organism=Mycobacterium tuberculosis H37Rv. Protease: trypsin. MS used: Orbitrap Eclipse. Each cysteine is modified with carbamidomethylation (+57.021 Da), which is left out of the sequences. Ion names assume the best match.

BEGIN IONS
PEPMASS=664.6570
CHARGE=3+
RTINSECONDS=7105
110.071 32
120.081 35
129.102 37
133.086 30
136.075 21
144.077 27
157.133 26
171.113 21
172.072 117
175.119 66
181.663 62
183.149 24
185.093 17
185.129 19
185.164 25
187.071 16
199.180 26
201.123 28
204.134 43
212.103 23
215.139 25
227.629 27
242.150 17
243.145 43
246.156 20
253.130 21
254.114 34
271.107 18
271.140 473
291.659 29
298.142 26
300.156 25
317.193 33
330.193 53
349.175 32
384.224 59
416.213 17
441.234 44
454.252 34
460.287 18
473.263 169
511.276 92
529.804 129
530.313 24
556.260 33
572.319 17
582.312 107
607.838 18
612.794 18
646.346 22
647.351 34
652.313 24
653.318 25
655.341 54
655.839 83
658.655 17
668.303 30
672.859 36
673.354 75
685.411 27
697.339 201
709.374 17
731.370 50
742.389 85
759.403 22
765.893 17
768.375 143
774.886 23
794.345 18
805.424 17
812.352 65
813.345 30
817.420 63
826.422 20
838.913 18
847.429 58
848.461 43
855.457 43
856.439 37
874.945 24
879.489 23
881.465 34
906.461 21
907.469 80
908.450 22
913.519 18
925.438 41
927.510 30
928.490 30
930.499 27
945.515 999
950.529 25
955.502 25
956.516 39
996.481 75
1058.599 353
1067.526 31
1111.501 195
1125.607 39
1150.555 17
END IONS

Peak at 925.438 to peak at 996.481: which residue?
Gap: 71.043 | Match: alanine (A) | Residue mass: 71.037

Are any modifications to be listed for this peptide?
The answer is no.

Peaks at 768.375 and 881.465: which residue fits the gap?
It works out to 113.090, which fits leucine or isoleucine (L/I) (residue mass 113.084).

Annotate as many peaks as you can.
imm H = 110.071, y1 = 175.119, y4 2+ = 227.629, y2 = 246.156, y6 2+ = 291.659, b3-H2O = 298.142, internal IAD = 300.156, y3 = 317.193, y7 2+ = 349.175, internal SLQS = 416.213, y9 2+ = 441.234, y4 = 454.252, y5 = 511.276, b11 2+ = 556.260, y6 = 582.312, b12 2+ = 612.794, precursor-H2O 3+ = 658.655, b6 = 668.303, y7 = 697.339, y15 2+ = 731.370, y8 = 768.375, y16 2+ = 774.886, b8-H2O = 794.345, b8 = 812.352, y17 2+ = 838.913, y9 = 881.465, b9 = 925.438, b10 = 996.481, y11 = 1067.526, b11 = 1111.501

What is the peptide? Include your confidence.
#1 DSLQSHGSIADLADAGHAAR [high]